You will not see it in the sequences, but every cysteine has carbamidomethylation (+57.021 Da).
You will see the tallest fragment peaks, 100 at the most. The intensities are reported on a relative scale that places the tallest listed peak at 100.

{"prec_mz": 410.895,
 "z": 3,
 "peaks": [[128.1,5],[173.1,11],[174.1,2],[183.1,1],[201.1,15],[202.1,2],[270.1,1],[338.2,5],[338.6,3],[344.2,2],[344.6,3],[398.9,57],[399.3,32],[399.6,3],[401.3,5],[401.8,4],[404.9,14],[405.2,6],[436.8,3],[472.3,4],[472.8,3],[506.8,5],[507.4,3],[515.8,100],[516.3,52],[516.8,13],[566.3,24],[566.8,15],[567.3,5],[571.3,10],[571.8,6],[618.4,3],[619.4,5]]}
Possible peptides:
1. VTSALAGHYRR [firm]
Calculated mass: 1229.6629 Da
Cleavages seen: 3 of 10
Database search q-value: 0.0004
Protein match: Large ribosomal subunit protein uL3 (rplC, A0A1E7YTU7)
Protein positions: 61-71
Taxon: Acidithiobacillus caldus
Order not shown by the fragments: S3-A4, L5-R11
Labelled peaks: a(2)+ (173.1); b(2)+ (201.1); precursor-H2O+++ (404.9); y(7)++ (436.8); y(9)++ (515.8); y(10)++ (566.3)

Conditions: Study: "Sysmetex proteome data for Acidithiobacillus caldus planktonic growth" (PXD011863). The sample originates from Acidithiobacillus caldus. Part of a biomining project studying planktonic and mineral-attached (biofilm) cells of acidophilic bacteria during chalcopyrite bioleaching, alone or in combinations and inoculation orders. This dataset holds proteomes of planktonic Acidithiobacillus caldus cells. The sample: material: planktonic cells. Proteins were subjected to digestion with trypsin. Data acquired on LTQ Orbitrap Elite. Fragment m/z values are accurate only to about 0.5.